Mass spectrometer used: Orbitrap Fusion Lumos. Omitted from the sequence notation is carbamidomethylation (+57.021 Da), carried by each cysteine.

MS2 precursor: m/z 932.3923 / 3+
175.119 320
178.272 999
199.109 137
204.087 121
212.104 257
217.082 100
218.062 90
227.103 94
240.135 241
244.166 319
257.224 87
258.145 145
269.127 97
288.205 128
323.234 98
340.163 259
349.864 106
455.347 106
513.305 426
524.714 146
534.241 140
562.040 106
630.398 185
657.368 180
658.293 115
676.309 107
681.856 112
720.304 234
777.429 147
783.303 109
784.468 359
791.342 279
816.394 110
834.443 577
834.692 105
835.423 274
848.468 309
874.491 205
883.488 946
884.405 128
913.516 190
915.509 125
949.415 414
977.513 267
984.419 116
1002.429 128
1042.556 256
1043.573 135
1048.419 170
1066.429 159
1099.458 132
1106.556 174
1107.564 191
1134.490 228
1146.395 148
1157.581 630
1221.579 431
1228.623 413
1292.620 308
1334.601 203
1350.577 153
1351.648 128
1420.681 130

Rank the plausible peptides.
EKDS(ph)PHM(ox)QDPNQADEEAM(ox)TQIIR
Conf.: 99%
Not ruled out: none in contention

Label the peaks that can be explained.
1157.581 [y10-CH4SO+], 1221.579 [y10+], 1228.623 [y11-CH4SO+], 784.468 [y7-CH4SO+], 175.119 [y1+], 848.468 [y7+], 1292.620 [y11+], 977.513 [y8+], 340.163 [internal PNQ], 1042.556 [y9-CH4SO+], 240.135 [b2-H2O+], 1107.564 [y9+ M+1], 913.516 [y8-CH4SO+], 630.398 [y5+], 1106.556 [y9+], 1066.429 [b9-H3PO4+], 1146.395 [b9-H2O+], 777.429 [y6+], 258.145 [b2+], 1043.573 [y9-CH4SO+ M+1], 1420.681 [y12+], 288.205 [y2+], 816.394 [y14++], 676.309 [b6-H3PO4+]